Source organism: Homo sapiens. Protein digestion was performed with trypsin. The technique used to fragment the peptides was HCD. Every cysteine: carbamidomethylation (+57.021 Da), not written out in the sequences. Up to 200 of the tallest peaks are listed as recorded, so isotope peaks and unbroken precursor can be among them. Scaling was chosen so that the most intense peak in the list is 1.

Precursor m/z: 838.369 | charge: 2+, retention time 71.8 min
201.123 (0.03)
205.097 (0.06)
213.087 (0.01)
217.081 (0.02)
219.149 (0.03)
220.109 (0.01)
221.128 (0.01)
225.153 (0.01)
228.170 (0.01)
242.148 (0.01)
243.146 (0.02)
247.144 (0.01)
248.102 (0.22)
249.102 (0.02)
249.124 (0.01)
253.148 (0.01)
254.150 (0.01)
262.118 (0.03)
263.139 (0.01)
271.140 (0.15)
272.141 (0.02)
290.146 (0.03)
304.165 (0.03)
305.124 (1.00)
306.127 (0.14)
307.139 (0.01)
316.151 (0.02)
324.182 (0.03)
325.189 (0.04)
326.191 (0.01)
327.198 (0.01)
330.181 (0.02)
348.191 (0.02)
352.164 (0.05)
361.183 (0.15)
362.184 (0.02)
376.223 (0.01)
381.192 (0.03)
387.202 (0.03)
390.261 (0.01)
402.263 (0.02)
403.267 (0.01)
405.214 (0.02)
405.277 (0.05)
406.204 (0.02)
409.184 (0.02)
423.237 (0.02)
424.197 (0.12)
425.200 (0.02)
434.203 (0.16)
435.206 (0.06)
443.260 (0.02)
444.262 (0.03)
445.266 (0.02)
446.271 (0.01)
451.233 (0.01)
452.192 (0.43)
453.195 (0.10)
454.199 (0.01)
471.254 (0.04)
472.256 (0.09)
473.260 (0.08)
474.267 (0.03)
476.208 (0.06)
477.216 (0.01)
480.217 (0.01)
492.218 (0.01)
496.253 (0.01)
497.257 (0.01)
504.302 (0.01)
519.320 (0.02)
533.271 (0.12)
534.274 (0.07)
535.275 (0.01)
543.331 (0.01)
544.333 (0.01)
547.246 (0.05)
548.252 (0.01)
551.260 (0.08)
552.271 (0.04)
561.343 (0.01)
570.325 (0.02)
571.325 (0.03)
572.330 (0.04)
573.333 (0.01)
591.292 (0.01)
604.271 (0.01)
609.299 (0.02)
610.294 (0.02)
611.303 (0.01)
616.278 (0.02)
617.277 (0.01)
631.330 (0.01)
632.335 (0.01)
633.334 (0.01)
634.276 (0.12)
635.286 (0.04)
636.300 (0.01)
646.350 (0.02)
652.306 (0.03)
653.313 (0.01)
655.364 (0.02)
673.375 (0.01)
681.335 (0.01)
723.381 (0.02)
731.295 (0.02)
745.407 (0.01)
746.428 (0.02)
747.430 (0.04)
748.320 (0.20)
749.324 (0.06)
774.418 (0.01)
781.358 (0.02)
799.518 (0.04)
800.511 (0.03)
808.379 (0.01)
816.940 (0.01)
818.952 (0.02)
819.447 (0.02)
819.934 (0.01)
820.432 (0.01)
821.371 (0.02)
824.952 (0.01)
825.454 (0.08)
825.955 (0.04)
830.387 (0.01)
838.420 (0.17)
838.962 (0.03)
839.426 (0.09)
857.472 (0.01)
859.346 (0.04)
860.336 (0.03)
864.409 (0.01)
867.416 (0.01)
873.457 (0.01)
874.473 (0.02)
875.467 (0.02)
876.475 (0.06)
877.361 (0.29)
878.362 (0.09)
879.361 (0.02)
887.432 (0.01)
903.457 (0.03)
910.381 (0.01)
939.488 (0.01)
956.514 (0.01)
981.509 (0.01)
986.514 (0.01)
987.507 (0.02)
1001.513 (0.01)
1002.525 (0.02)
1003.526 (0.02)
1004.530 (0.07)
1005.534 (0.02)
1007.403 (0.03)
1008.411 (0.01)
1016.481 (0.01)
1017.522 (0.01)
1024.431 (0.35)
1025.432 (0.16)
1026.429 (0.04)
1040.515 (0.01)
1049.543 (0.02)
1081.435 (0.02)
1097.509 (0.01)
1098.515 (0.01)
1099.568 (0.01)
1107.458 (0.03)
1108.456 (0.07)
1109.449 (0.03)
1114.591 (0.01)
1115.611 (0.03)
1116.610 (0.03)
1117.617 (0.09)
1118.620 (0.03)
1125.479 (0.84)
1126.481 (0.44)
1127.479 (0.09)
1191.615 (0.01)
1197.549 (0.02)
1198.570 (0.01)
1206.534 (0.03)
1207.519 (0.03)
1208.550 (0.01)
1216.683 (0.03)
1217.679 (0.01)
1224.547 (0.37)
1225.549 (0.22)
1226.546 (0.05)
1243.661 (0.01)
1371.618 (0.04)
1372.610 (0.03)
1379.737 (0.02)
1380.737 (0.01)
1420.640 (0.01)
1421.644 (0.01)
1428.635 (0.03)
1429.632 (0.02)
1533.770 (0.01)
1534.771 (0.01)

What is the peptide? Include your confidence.
[+43.0058]-GFGFVTFENSADADR
Estimated confidence: 0.99
Also possible: none found

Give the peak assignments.
b(3) 305.12, y(10) 1125.48, y(10) isotope 1126.48, b(4) 452.19, y(11) 1224.55, y(9) 1024.43, y(8) 877.36, b(2) 248.10, y(11) isotope 1225.55, y(7) 748.32, y(9) isotope 1025.43, y(3) 361.18, b(3) isotope 306.13, a(4) 424.20, y(6) 634.28, b(4) isotope 453.20, y(10) 2nd isotope 1127.48, y(8) isotope 878.36, b(5) 551.26, y(10)-17 1108.46, y(4) 476.21, y(7) isotope 749.32, internal FG 205.10, y(11) 2nd isotope 1226.55, y(5) 547.25, internal FGF 352.16, y(12) 1371.62, y(8)-18 859.35, y(9) 2nd isotope 1026.43, y(10)-18 1107.46, internal VT 201.12, y(2) 290.15, b(6) 652.31, y(12) isotope 1372.61, y(13) 1428.64, y(8)-17 860.34, y(11)-18 1206.53, y(10)-17 isotope 1109.45, y(11)-17 1207.52, internal GFV 304.17, y(9)-17 1007.40, internal FV-28 219.15, internal FVT-18 330.18, internal GFVT 405.21, y(7)-17 731.30, y(13) isotope 1429.63, a(4) isotope 425.20, internal FVT 348.19, y(3) isotope 362.18, y(8) 2nd isotope 879.36, b(7)-18 781.36, internal TF-28 221.13, a(2) 220.11, internal TF 249.12, b(6) isotope 653.31, internal FV 247.14, y(4) isotope 477.22, internal FGFV 451.23, y(5) isotope 548.25, b(4) 2nd isotope 454.20, y(9)-17 isotope 1008.41